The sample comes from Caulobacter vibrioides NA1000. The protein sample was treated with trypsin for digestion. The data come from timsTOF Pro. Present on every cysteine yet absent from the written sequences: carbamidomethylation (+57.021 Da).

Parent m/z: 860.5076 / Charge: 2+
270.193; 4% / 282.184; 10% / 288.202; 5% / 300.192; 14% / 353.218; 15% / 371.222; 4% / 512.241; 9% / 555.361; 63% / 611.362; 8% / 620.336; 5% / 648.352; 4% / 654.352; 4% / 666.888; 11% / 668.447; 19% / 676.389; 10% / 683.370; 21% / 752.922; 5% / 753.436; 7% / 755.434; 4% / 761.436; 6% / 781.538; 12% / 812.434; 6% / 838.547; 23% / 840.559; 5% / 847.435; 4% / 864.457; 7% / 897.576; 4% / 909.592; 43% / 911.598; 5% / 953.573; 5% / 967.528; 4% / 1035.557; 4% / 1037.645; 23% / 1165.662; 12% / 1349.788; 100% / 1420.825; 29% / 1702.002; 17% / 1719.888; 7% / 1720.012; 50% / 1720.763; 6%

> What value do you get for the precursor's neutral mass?
Evaluating 2 × (m/z − 1.00728) gives 1719.001 Da.

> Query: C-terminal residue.
Arginine, symbol R.

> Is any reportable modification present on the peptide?
No, none to report.

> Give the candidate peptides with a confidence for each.
VVTAPTNGAAGLIPAVLR
Match probability: 99%

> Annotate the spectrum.
1349.79 -> y14; 555.36 -> y5; 1720.01 -> p; 909.59 -> y9; 1420.83 -> y15; 838.55 -> y8; 1037.65 -> y11; 683.37 -> b7; 668.45 -> y6; 353.22 -> b4-H2O; 300.19 -> b3; 781.54 -> y7; 1165.66 -> b13; 666.89 -> y14-NH3 2+; 282.18 -> b3-H2O; 864.46 -> b10-H2O; 761.44 -> y16 2+; 288.20 -> y2; 752.92 -> y16-NH3 2+; 1035.56 -> b12-NH3; 270.19 -> y2-H2O; 371.22 -> b4

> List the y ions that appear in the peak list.
y2, y5, y6, y7, y8, y9, y11, y14, y15 and y16.